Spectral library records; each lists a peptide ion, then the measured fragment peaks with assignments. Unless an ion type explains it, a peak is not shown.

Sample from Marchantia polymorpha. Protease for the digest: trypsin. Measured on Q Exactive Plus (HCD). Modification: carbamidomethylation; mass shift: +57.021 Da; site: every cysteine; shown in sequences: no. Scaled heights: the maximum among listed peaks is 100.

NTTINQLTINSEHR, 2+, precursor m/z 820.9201
175.1192	28	y1
216.0971	61	b2
299.1337	66	b3-H2O
312.1743	16	y2
317.1445	18	b3
412.2175	32	b4-H2O
642.2880	39	y5
713.3792	16	y12²⁺
755.3691	21	y6
856.4180	63	y7
969.5016	41	y8
1097.5576	20	y9
1194.5878	17	y10-NH3
1211.6050	100	y10
Conf.: firm, 99%